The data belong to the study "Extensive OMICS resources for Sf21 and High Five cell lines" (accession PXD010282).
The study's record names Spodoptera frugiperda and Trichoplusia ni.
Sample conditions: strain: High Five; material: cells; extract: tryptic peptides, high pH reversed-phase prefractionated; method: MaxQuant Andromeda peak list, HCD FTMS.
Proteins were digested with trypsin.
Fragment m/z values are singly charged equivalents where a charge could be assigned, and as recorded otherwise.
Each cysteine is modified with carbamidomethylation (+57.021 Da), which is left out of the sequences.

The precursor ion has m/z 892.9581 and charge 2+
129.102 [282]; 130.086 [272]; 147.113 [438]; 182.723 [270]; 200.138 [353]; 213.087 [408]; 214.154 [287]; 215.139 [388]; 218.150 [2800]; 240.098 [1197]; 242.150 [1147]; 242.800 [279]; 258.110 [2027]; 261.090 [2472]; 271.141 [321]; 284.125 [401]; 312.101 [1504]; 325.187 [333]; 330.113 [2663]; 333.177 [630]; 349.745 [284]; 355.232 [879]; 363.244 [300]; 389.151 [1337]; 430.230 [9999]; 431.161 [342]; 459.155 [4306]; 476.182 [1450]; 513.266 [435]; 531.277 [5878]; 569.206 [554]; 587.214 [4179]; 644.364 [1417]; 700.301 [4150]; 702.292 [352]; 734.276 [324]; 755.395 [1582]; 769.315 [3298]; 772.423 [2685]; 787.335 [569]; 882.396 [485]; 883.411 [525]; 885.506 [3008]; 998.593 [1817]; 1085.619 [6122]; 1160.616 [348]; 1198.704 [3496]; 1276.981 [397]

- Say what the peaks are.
  147.113 y1, 218.150 y2, 333.177 y3, 430.230 y4, 531.277 y5, 644.364 y6, 772.423 y7, 885.506 y8, 998.593 y9, 1085.619 y10, 1198.704 y11, 330.113 b3, 459.155 b4, 587.214 b5, 700.301 b6, 787.335 b7, 129.102 y1-H2O, 130.086 y1-NH3, 200.138 y2-H2O, 513.266 y5-H2O, 755.395 y7-NH3, 312.101 b3-H2O, 569.206 b5-H2O, 769.315 b7-H2O, 882.396 b8-H2O, 431.161 a4, 213.087 internal PD, 214.154 internal QL-CO, 215.139 internal IT, 240.098 internal EQ-H2O, 242.150 internal QL, 258.110 internal EQ, 261.090 internal ME, 284.125 internal PDA, 355.232 internal LIQ, 389.151 internal MEQ, 476.182 internal SMEQ

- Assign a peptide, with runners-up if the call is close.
  (-17.03)-QSMEQLSLIQITPDAK
Posterior probability: 0.99